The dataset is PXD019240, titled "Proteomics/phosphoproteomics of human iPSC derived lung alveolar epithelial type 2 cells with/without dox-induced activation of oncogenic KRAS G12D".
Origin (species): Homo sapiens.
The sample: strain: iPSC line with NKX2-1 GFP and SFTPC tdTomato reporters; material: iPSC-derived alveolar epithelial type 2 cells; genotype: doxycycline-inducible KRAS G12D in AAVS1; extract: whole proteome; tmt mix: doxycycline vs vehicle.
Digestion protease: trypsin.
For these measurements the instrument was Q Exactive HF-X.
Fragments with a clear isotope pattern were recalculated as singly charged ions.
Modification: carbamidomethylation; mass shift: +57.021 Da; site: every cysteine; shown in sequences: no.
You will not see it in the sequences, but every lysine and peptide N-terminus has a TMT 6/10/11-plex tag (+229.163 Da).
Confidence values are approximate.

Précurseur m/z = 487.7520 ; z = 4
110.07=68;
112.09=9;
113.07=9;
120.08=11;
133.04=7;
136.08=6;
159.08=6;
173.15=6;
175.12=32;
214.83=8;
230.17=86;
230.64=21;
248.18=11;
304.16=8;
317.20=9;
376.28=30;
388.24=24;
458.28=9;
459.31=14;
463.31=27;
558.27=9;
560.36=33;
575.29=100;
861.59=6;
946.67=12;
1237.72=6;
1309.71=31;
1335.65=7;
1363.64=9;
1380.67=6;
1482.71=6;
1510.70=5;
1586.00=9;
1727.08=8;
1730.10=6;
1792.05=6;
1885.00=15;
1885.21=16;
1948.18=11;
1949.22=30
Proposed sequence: SAVM(+15.99)SGNRPLDDRER - high
Formula: C75[13C]4H135N26[15N]O28S; Calculated mass: 1946.9795 Da; Explained intensity: 47%; Bond coverage: 6 of 14; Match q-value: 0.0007; From protein: Uncharacterized protein C1orf198 (C1orf198, Q9H425); Organism: Homo sapiens; Observed mass: 1946.979 Da; Residues whose order the peaks leave open: V3-D11
Explained peaks:
mz,ion
112.09,imm(R-17)
175.12,y1
230.17,whole tag
230.64,y3(2+)
304.16,y2
317.20,b1
388.24,b2
459.31,a3
558.27,y4-17
575.29,y4
1309.71,b11-64